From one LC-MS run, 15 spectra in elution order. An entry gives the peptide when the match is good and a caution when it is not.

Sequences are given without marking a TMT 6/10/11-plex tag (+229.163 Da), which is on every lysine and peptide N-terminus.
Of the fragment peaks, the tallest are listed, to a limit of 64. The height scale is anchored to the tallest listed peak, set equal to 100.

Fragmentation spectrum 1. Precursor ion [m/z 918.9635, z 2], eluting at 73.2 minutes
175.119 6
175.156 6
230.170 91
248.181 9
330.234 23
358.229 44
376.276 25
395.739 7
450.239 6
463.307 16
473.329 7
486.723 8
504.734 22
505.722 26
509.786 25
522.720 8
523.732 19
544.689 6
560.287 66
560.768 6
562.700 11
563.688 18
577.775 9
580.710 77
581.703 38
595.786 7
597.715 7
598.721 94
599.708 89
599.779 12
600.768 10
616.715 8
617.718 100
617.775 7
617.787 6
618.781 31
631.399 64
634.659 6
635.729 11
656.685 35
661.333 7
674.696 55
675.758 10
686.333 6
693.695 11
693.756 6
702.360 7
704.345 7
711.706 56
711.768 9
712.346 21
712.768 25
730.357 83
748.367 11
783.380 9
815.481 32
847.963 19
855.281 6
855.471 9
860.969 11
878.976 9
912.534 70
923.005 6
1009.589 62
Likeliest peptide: QSDTS(ph)PPPSPASK - probable
Molecular formula: C70[13C]8H128N17[15N]2O29P | Precursor error: +2.9 ppm | Share of listed intensity explained: 36%
Fragment matches:
| m/z | ion |
|---|---|
| 376.276 | y1 |
| 463.307 | y2 |
| 631.399 | y4 |
| 815.481 | y6 |
| 912.534 | y7 |
| 1009.589 | y8 |
| 358.229 | b1 |
| 560.287 | b3 |
| 661.333 | b4 |
| 730.357 | b5-H3PO4 |
| 330.234 | a1 |
| 230.170 | intact tag |

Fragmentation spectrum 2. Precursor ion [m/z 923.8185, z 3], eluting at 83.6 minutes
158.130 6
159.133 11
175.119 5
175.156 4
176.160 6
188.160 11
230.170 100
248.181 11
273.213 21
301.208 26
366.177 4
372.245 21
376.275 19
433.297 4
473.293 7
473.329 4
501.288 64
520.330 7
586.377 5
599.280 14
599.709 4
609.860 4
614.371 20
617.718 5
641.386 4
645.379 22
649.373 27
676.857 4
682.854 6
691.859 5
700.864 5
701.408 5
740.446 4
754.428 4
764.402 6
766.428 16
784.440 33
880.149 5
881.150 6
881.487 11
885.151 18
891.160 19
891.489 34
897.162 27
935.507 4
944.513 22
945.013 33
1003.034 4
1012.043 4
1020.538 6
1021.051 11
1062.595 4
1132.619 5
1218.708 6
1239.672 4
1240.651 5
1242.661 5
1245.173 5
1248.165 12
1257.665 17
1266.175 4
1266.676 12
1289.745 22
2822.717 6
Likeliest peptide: AAEIST(ph)PERTDAPKDESGK - probable
Molecular formula: C106[13C]12H197N27[15N]3O43P | Precursor error: +4.9 ppm | Share of listed intensity explained: 68%
Fragment matches:
| m/z | ion |
|---|---|
| 376.275 | y1 |
| 433.297 | y2 |
| 520.330 | y3 |
| 649.373 | y4 |
| 764.402 | y5 |
| 1218.708 | y7 |
| 609.860 | y7++ |
| 1289.745 | y8 |
| 645.379 | y8++ |
| 944.513 | y13++ |
| 301.208 | b1 |
| 372.245 | b2 |
| 501.288 | b3 |
| 614.371 | b4 |
| 701.408 | b5 |
| 935.507 | y13-H2O++ |
| 784.440 | b6-H3PO4 |
| 881.487 | b7-H3PO4 |
| 691.859 | b11-H3PO4++ |
| 1012.043 | b15-H3PO4++ |
| 273.213 | a1 |
| 473.293 | a3 |
| 586.377 | a4 |
| 891.160 | parent-H3PO4+++ |
| 599.280 | PERTD internal |
| 641.386 | DAPK internal |
| 230.170 | intact tag |
| 891.489 | parent-H3PO4+++ isotope |
| 945.013 | y13++ isotope |

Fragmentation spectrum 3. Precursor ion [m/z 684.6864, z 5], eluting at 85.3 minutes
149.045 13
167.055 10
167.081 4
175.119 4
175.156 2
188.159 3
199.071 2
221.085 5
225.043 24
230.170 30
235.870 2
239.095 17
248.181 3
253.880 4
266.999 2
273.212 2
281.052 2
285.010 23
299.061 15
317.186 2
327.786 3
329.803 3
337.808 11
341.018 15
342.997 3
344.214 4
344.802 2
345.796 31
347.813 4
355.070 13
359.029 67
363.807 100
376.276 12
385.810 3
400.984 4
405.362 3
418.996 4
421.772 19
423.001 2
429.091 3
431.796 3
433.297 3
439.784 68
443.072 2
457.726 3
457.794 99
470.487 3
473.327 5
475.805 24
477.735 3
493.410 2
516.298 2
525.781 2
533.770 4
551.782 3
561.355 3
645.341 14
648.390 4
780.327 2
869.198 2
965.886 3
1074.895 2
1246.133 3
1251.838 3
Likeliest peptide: unknown

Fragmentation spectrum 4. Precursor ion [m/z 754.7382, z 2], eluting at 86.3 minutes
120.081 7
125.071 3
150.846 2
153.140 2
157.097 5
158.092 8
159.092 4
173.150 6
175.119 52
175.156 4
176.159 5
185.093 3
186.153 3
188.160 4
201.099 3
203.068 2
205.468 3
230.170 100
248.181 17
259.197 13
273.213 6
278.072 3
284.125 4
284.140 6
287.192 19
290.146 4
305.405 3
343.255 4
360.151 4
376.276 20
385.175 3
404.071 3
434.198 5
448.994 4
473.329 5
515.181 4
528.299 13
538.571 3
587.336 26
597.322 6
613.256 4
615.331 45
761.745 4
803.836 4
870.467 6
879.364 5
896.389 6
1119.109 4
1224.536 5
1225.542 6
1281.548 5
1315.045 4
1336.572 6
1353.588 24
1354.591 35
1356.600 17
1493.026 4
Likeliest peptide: no peptide assigned

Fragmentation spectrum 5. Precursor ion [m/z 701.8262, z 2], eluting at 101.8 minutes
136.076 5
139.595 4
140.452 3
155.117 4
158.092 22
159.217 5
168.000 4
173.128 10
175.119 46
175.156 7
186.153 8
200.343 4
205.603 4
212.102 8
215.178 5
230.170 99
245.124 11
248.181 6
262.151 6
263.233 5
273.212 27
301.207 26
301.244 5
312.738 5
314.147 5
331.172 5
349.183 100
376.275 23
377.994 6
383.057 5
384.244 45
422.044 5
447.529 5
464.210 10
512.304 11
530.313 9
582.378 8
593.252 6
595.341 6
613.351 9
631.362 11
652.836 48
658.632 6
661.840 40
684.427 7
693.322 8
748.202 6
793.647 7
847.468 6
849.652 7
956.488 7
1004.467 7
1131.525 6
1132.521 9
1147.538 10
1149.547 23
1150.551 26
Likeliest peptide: AT(ph)QTVEDSSR - likely; alternatively ATQT(ph)VEDSSR - unlikely
Too few site-determining ions to place the modification firmly.
Taxon: Arabidopsis thaliana
Fragment matches, assuming the first:
| m/z | ion |
|---|---|
| 175.119 | y1 |
| 262.151 | y2 |
| 349.183 | y3 |
| 464.210 | y4 |
| 593.252 | y5 |
| 301.207 | b1 |
| 158.092 | y1-NH3 |
| 245.124 | y2-NH3 |
| 331.172 | y3-H2O |
| 1004.467 | y9-H3PO4 |
| 384.244 | b2-H3PO4 |
| 512.304 | b3-H3PO4 |
| 613.351 | b4-H3PO4 |
| 956.488 | b7-H3PO4 |
| 273.212 | a1 |
| 652.836 | parent-H3PO4++ |
| 230.170 | intact tag |

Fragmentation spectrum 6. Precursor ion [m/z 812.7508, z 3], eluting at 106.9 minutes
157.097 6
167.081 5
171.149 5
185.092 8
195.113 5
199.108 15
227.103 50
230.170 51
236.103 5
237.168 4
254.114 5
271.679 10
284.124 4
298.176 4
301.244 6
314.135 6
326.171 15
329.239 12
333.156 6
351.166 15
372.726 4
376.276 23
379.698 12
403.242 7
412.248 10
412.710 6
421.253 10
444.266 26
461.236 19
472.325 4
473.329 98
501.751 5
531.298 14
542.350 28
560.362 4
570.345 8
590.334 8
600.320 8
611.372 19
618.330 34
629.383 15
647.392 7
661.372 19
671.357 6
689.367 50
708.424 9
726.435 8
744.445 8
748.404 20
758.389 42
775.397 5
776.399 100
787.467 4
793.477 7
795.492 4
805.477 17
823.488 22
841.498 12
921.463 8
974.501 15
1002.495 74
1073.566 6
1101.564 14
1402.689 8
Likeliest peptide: VDSSASPEVVSDLPPSS(ph)PK - likely; alternatively VDSSASPEVVS(ph)DLPPSSPK - unlikely
Too few site-determining ions to place the modification firmly.
Fragment matches, assuming the first:
| m/z | ion |
|---|---|
| 376.276 | y1 |
| 473.329 | y2 |
| 237.168 | y2++ |
| 412.710 | y5++ |
| 921.463 | y6 |
| 461.236 | y6++ |
| 329.239 | b1 |
| 444.266 | b2 |
| 531.298 | b3 |
| 618.330 | b4 |
| 689.367 | b5 |
| 776.399 | b6 |
| 1002.495 | b8 |
| 1101.564 | b9 |
| 1402.689 | b12 |
| 542.350 | y3-H3PO4 |
| 271.679 | y3-H3PO4++ |
| 629.383 | y4-H3PO4 |
| 726.435 | y5-H3PO4 |
| 823.488 | y6-H3PO4 |
| 412.248 | y6-H3PO4++ |
| 600.320 | b4-H2O |
| 671.357 | b5-H2O |
| 758.389 | b6-H2O |
| 301.244 | a1 |
| 590.334 | a4 |
| 661.372 | a5 |
| 748.404 | a6 |
| 974.501 | a8 |
| 1073.566 | a9 |
| 157.097 | SP-CO internal |
| 167.081 | SP-H2O internal |
| 185.092 | SP internal |
| 195.113 | PP internal |
| 199.108 | PE-CO internal |
| 227.103 | PE internal |
| 314.135 | SPE internal |
| 326.171 | PEV internal |
| 230.170 | intact tag |

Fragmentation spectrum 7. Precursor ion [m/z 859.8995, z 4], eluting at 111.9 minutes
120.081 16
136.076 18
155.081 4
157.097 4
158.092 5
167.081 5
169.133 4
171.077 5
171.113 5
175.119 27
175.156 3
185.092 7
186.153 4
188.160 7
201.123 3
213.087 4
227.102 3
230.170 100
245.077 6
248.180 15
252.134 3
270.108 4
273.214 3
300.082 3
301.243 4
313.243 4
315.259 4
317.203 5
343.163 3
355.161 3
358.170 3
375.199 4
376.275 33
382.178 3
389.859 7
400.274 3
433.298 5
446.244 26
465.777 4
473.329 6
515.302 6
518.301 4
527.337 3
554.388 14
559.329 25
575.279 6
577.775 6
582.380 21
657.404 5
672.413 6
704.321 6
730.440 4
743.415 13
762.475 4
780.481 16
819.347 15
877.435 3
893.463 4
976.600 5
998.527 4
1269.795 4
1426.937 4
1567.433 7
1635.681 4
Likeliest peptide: SEIIGNQDKDFDSISS(ph)EDVDEAEAER - unlikely; alternatively SEIIGNQDKDFDSIS(ph)SEDVDEAEAER - unlikely; alternatively SEIIGNQDKDFDS(ph)ISSEDVDEAEAER - unlikely
Too few site-determining ions to place the modification firmly.
Fragment matches, assuming the first:
| m/z | ion |
|---|---|
| 175.119 | y1 |
| 375.199 | y3 |
| 575.279 | y5 |
| 704.321 | y6 |
| 819.347 | y7 |
| 317.203 | b1 |
| 446.244 | b2 |
| 559.329 | b3 |
| 672.413 | b4 |
| 158.092 | y1-NH3 |
| 358.170 | y3-NH3 |
| 120.081 | imm F |
| 230.170 | intact tag |

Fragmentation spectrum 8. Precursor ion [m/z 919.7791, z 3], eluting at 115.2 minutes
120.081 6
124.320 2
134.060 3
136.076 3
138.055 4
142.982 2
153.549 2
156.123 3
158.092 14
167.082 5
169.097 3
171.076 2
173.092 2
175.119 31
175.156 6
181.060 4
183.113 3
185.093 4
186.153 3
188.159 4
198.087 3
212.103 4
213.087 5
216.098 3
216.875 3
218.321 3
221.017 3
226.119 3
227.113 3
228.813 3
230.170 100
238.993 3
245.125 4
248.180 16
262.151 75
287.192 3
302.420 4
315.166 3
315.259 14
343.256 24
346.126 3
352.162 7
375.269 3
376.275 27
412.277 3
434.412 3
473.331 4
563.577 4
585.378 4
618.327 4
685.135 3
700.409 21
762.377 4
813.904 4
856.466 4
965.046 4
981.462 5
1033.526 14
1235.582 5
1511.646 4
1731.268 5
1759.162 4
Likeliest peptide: LLEDS(ph)SSPDRLSDATVNTVADSR - unlikely; alternatively LLEDSSS(ph)PDRLSDATVNTVADSR - unlikely; alternatively LLEDSS(ph)SPDRLSDATVNTVADSR - unlikely
Too few site-determining ions to place the modification firmly.
Fragment matches, assuming the first:
| m/z | ion |
|---|---|
| 175.119 | y1 |
| 262.151 | y2 |
| 762.377 | y7 |
| 1033.526 | y10 |
| 1235.582 | y12 |
| 343.256 | b1 |
| 585.378 | b3 |
| 700.409 | b4 |
| 158.092 | y1-NH3 |
| 245.125 | y2-NH3 |
| 216.098 | y4-NH3++ |
| 856.466 | b6-H3PO4 |
| 813.904 | b13-H3PO4++ |
| 315.259 | a1 |
| 167.082 | SP-H2O internal |
| 173.092 | AT internal |
| 185.093 | SP internal |
| 213.087 | PD internal |
| 315.166 | TVN internal |
| 230.170 | intact tag |

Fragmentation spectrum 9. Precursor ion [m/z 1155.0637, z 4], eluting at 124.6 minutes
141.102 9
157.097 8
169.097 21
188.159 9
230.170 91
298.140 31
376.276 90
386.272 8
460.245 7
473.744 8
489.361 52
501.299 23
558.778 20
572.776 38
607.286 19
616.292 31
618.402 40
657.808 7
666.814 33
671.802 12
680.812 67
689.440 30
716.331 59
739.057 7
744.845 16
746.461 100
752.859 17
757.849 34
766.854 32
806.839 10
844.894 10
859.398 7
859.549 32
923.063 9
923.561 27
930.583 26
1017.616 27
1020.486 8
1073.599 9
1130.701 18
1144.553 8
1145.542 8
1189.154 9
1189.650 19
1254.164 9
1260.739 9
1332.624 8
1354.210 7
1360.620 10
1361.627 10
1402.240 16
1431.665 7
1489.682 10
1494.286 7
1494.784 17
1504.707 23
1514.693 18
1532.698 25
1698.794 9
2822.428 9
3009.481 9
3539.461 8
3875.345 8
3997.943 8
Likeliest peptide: RDTAGSES(ph)ESEATPSPAEESGSGEDKEVEISAIGAEIK - probable; alternatively RDTAGSESES(ph)EATPSPAEESGSGEDKEVEISAIGAEIK - unlikely
Too few site-determining ions to place the modification firmly.
Molecular formula: C180[13C]12H314N46[15N]3O79P | Precursor error: +3.2 ppm | Share of listed intensity explained: 72% | Taxon: Arabidopsis thaliana
Fragment matches, assuming the first:
| m/z | ion |
|---|---|
| 376.276 | y1 |
| 489.361 | y2 |
| 618.402 | y3 |
| 689.440 | y4 |
| 746.461 | y5 |
| 859.549 | y6 |
| 930.583 | y7 |
| 1017.616 | y8 |
| 1130.701 | y9 |
| 923.063 | y13++ |
| 1073.599 | y16++ |
| 1189.154 | y19++ |
| 1402.240 | y23++ |
| 1494.286 | y25++ |
| 386.272 | b1 |
| 501.299 | b2 |
| 473.744 | b7++ |
| 1144.553 | b9-H3PO4 |
| 572.776 | b9-H3PO4++ |
| 616.292 | b10-H3PO4++ |
| 1360.620 | b11-H3PO4 |
| 680.812 | b11-H3PO4++ |
| 1431.665 | b12-H3PO4 |
| 716.331 | b12-H3PO4++ |
| 1532.698 | b13-H3PO4 |
| 766.854 | b13-H3PO4++ |
| 806.839 | b13-H2O++ |
| 141.102 | PA-CO internal |
| 169.097 | PA internal |
| 298.140 | PAE internal |
| 230.170 | intact tag |
| 1189.650 | y19++ isotope |
| 1361.627 | b11-H3PO4 isotope |
| 1494.784 | y25++ isotope |

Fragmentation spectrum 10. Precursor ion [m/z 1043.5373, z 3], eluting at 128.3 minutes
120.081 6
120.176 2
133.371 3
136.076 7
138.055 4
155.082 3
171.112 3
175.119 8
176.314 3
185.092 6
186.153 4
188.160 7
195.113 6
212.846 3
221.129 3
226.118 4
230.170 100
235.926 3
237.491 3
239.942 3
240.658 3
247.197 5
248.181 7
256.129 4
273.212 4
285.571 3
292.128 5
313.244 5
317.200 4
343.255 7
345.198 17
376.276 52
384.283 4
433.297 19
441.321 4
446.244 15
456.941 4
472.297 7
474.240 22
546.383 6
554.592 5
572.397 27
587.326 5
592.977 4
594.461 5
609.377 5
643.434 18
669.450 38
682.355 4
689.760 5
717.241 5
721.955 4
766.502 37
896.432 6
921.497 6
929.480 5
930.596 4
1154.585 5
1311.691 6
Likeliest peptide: DELT(ph)EEESLSGKDYLDPPPVK - unlikely; alternatively DELTEEES(ph)LSGKDYLDPPPVK - unlikely; alternatively DELTEEESLSGKDY(ph)LDPPPVK - unlikely; alternatively DELTEEESLS(ph)GKDYLDPPPVK - unlikely
Too few site-determining ions to place the modification firmly.
Fragment matches, assuming the first:
| m/z | ion |
|---|---|
| 376.276 | y1 |
| 572.397 | y3 |
| 669.450 | y4 |
| 766.502 | y5 |
| 345.198 | b1 |
| 474.240 | b2 |
| 587.326 | b3 |
| 317.200 | a1 |
| 446.244 | a2 |
| 136.076 | imm Y |
| 230.170 | intact tag |

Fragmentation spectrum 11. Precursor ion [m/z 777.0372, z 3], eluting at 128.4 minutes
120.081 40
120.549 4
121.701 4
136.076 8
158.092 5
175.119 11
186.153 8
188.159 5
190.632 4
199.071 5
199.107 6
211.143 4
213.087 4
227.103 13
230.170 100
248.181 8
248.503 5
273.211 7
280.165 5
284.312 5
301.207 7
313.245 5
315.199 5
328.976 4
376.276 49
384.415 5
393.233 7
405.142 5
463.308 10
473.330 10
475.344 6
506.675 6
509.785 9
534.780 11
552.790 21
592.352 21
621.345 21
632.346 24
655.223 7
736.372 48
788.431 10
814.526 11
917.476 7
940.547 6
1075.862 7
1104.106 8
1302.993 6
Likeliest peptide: YVEDLESGFSS(ph)DVESK - unlikely; alternatively YVEDLES(ph)GFSSDVESK - unlikely; alternatively YVEDLESGFS(ph)SDVESK - unlikely
Too few site-determining ions to place the modification firmly.
Fragment matches, assuming the first:
| m/z | ion |
|---|---|
| 376.276 | y1 |
| 463.308 | y2 |
| 592.352 | y3 |
| 393.233 | b1 |
| 621.345 | b3 |
| 736.372 | b4 |
| 788.431 | y5-H2O |
| 120.081 | imm F |
| 136.076 | imm Y |
| 230.170 | intact tag |

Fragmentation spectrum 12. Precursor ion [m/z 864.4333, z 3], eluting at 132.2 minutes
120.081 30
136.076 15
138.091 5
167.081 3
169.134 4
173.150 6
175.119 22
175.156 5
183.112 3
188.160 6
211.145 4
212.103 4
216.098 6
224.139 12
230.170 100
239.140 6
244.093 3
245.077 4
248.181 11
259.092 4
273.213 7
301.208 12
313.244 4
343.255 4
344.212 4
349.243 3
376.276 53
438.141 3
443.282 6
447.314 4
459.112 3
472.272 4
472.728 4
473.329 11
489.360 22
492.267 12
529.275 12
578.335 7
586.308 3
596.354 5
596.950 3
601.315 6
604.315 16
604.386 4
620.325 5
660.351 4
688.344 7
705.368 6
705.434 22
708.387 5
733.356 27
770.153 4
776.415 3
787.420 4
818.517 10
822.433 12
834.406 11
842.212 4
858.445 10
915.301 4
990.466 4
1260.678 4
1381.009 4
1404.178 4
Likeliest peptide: ASSEETS(ph)SIDTNELITDLK - possible; alternatively ASSEETSS(ph)IDTNELITDLK - unlikely; alternatively ASSEETSSIDT(ph)NELITDLK - unlikely
Too few site-determining ions to place the modification firmly.
Fragment matches, assuming the first:
| m/z | ion |
|---|---|
| 376.276 | y1 |
| 489.360 | y2 |
| 604.386 | y3 |
| 705.434 | y4 |
| 818.517 | y5 |
| 301.208 | b1 |
| 604.315 | b4 |
| 733.356 | b5 |
| 834.406 | b6 |
| 344.212 | y4-H2O++ |
| 586.308 | b4-H2O |
| 990.466 | b8-H3PO4 |
| 273.213 | a1 |
| 230.170 | intact tag |

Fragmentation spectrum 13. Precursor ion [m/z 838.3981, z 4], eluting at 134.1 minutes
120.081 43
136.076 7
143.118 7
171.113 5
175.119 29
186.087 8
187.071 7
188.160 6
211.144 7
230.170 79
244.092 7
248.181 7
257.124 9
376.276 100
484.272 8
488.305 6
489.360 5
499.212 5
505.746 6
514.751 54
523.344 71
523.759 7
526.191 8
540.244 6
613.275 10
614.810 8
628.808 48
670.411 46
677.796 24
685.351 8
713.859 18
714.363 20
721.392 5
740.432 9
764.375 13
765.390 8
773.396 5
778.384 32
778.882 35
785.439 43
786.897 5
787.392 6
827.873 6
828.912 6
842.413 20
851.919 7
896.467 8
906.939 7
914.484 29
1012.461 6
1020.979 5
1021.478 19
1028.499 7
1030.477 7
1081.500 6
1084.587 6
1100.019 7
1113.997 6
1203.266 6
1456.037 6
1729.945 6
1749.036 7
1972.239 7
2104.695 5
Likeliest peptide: GQS(ph)SREGDVELGEQQGGDQGLEDFFK - likely; alternatively GQSS(ph)REGDVELGEQQGGDQGLEDFFK - unlikely
Too few site-determining ions to place the modification firmly.
Fragment matches, assuming the first:
| m/z | ion |
|---|---|
| 376.276 | y1 |
| 523.344 | y2 |
| 670.411 | y3 |
| 785.439 | y4 |
| 914.484 | y5 |
| 1084.587 | y7 |
| 613.275 | b9++ |
| 677.796 | b10++ |
| 896.467 | y5-H2O |
| 484.272 | b3-H3PO4 |
| 1028.499 | b8-H3PO4 |
| 514.751 | b8-H3PO4++ |
| 628.808 | b10-H3PO4++ |
| 685.351 | b11-H3PO4++ |
| 713.859 | b12-H3PO4++ |
| 778.384 | b13-H3PO4++ |
| 842.413 | b14-H3PO4++ |
| 1020.979 | b18-H3PO4++ |
| 143.118 | LG-CO internal |
| 171.113 | LG internal |
| 186.087 | QG internal |
| 187.071 | EG internal |
| 244.092 | DQ internal |
| 257.124 | QQ internal |
| 120.081 | imm F |
| 230.170 | intact tag |
| 714.363 | b12-H3PO4++ isotope |
| 778.882 | b13-H3PO4++ isotope |

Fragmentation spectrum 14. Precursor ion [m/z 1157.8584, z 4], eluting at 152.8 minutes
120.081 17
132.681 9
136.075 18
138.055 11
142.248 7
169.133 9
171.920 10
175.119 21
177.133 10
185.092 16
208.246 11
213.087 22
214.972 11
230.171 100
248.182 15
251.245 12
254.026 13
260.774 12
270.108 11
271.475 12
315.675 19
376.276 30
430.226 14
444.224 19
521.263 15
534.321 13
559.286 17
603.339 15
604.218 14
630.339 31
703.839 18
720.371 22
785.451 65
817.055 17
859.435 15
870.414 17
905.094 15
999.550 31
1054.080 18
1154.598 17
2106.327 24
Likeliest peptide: REDQEPGLQT(ph)PDLILSEVEDEKPKDVDLLPASER - possible; alternatively REDQEPGLQTPDLILS(ph)EVEDEKPKDVDLLPASER - unlikely
Too few site-determining ions to place the modification firmly.
Fragment matches, assuming the first:
| m/z | ion |
|---|---|
| 175.119 | y1 |
| 559.286 | y5 |
| 785.451 | y7 |
| 999.550 | y9 |
| 630.339 | b3 |
| 315.675 | b3++ |
| 444.224 | b5++ |
| 521.263 | b7++ |
| 1154.598 | b8 |
| 870.414 | b5-NH3 |
| 230.171 | intact tag |

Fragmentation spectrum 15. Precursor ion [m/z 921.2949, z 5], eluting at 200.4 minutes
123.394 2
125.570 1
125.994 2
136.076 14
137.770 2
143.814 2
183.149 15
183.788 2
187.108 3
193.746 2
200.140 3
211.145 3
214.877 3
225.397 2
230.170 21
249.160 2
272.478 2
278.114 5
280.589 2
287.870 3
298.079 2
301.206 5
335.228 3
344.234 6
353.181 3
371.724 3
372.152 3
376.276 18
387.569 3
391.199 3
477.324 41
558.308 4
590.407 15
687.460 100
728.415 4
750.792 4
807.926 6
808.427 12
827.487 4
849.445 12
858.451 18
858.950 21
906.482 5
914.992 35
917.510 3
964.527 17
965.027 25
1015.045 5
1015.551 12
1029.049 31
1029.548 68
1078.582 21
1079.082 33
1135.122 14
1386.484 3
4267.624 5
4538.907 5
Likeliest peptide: AQEAVVNGRPFSETLVEVLYNINEQLQTDDVDVPLTK - probable
Molecular formula: C198[13C]8H331N49[15N]2O67 | Precursor error: +2.4 ppm | Share of listed intensity explained: 88%
Fragment matches:
| m/z | ion |
|---|---|
| 376.276 | y1 |
| 477.324 | y2 |
| 590.407 | y3 |
| 687.460 | y4 |
| 344.234 | y4++ |
| 301.206 | b1 |
| 558.308 | b3 |
| 728.415 | b5 |
| 827.487 | b6 |
| 807.926 | b13++ |
| 858.451 | b14++ |
| 914.992 | b15++ |
| 964.527 | b16++ |
| 1029.049 | b17++ |
| 1078.582 | b18++ |
| 1135.122 | b19++ |
| 335.228 | y4-H2O++ |
| 849.445 | b14-H2O++ |
| 906.482 | b15-NH3++ |
| 183.149 | PL-CO internal |
| 211.145 | PL internal |
| 278.114 | YN internal |
| 372.152 | NEQ internal |
| 391.199 | LYN internal |
| 136.076 | imm Y |
| 230.170 | intact tag |
| 808.427 | b13++ isotope |
| 858.950 | b14++ isotope |
| 965.027 | b16++ isotope |
| 1029.548 | b17++ isotope |
| 1079.082 | b18++ isotope |

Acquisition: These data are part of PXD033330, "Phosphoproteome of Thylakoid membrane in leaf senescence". The sample comes from Arabidopsis thaliana. The digestion used trypsin. Spectra from Q Exactive.